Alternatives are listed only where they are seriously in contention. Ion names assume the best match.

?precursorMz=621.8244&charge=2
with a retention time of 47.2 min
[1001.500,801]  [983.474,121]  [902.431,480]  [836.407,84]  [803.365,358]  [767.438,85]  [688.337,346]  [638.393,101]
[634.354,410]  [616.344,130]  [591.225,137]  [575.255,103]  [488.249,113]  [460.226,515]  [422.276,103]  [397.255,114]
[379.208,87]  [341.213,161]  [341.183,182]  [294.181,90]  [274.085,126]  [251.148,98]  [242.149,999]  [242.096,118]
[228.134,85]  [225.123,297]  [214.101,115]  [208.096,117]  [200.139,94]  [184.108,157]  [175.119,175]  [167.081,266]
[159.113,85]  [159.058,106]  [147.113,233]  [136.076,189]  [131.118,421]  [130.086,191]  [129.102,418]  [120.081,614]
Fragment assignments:
242.149  b2
1001.500  y9
460.226  y4
902.431  y8
803.365  y7
688.337  y6
225.123  b2-NH3
175.119  y1
575.255  y5
422.276  b4-H2O
200.139  int. QV-CO
228.134  int. QV
Rank 1: IQVVDIDNGNR - confident, 99%
Mods: none
Formula: C51H87N17O19
Calculated mass: 1241.6364 Da
Error: -1.7 ppm
Intensity explained: 46%
Bond coverage: 7 of 10
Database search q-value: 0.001
Neutral mass: 1241.634 Da
Order not fixed by the main ion series: I1-Q2, N8-N10

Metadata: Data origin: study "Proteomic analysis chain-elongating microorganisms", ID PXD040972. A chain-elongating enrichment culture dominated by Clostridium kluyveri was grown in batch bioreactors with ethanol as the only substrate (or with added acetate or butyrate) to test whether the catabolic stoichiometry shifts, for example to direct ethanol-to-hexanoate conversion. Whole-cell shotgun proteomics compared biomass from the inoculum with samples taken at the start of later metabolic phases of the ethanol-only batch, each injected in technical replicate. Sample details: organism: Clostridium kluyveri-dominated enrichment culture; material: cell pellet; medium: mineral medium. The protein sample was treated with trypsin for digestion. Instrument = Q Exactive; fragmentation = HCD.